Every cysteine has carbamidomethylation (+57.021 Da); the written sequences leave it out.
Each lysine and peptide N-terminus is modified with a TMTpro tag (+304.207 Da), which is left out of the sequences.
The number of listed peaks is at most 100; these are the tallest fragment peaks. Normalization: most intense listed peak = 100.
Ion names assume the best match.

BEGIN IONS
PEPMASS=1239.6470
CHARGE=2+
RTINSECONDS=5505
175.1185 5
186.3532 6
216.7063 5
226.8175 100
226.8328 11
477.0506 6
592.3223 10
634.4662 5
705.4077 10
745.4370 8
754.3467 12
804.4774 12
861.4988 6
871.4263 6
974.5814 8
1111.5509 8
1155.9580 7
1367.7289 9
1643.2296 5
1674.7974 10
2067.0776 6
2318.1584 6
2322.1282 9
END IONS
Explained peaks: 175.1185 is y1, 592.3223 is b3, 705.4077 is b4, 754.3467 is y6, 804.4774 is b5, 861.4988 is b6, 974.5814 is b7, 1111.5509 is y9, 1367.7289 is b10, 1674.7974 is y14
Likeliest peptide: GTELVGLTYEPLFPYFGDR
ID confidence: 0.90
Formula: C111[13C]7H173N23[15N]2O33; Explained intensity: 34%; Protein's organism: Bdellovibrio bacteriovorus; Order not fixed by the main ion series: G1-E3, T8-E10, P11-F13, P14-D18

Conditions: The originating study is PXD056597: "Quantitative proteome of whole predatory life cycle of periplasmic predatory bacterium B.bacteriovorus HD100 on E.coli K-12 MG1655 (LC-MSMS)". Taxonomy: Bdellovibrio bacteriovorus HD100. Recorded for this sample: strain: HD100 and K-12 MG1655; material: cell pellet; genotype: wild type; medium: Ca/HEPES buffer. Digestion protease: trypsin. Tandem mass spectra were obtained on Orbitrap Fusion Lumos.